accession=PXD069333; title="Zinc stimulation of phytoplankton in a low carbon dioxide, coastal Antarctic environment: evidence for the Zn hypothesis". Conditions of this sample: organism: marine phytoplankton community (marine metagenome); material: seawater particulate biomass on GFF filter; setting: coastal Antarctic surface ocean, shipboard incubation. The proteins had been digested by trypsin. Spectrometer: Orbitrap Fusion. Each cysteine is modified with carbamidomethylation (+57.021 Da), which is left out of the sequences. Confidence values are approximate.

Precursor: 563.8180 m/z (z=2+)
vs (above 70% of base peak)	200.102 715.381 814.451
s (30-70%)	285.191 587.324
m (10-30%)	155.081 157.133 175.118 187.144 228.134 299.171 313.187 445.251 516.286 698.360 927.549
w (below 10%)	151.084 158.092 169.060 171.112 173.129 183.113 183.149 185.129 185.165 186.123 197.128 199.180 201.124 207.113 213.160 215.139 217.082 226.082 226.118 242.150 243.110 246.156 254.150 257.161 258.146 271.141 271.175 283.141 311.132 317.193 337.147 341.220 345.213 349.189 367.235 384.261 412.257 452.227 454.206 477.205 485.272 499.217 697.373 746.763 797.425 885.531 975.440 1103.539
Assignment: GAAIVQAAQAAR
Estimated confidence: secure
Close rivals: none
Modified residues: none
Formula: C47H83N17O15
Precursor mass error: -3.6 ppm
Precursor neutral mass: 1125.621 Da
Peaks accounted for: 175.118 y(1)+ +R, 246.156 y(2)+ +A, 317.193 y(3)+ +A, 445.251 y(4)+ +Q, 516.286 y(5)+ +A, 587.324 y(6)+ +A, 715.381 y(7)+ +Q, 814.451 y(8)+ +V, 200.102 b(3)+ +GAA, 313.187 b(4)+ +I, 412.257 b(5)+ +V, 158.092 y(1)-NH3+, 698.360 y(7)-NH3+, 797.425 y(8)-NH3+, 285.191 a(4)+, 384.261 a(5)+, 157.133 int AI-CO, 185.129 int AI, 185.165 int IV-CO, 213.160 int IV, 228.134 int VQ, 271.141 int QAA, 299.171 int VQA, 341.220 int IVQ